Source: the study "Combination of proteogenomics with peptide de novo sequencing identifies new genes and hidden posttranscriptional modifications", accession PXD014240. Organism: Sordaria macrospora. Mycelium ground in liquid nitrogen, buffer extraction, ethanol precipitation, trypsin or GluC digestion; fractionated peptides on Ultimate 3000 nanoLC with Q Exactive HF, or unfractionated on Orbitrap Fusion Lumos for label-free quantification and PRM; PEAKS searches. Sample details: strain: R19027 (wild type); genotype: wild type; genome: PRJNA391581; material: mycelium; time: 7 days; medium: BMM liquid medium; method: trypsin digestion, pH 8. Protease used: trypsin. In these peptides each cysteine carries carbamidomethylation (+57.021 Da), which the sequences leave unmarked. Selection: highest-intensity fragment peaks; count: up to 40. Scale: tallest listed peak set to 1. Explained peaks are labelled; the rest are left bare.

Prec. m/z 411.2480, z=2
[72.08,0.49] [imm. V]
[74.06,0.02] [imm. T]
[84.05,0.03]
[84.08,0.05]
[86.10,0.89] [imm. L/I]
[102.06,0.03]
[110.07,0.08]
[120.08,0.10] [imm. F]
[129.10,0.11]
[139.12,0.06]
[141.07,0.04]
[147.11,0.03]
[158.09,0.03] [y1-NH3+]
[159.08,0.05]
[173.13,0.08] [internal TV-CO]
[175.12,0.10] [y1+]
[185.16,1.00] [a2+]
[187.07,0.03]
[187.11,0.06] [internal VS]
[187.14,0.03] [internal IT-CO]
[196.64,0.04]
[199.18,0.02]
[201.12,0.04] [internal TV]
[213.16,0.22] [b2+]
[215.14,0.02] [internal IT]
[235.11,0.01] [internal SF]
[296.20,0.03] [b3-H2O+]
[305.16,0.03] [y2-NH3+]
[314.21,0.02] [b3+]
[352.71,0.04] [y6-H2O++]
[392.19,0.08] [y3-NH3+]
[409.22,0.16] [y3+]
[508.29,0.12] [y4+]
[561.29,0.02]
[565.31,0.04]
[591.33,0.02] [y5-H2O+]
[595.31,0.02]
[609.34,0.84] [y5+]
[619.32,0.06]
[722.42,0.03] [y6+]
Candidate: VITVSFR - 99%
Chemical formula: C38H64N10O10
Monoisotopic mass: 820.4807 Da
Explained intensity: 86%
Backbone bonds with an ion: 5 of 6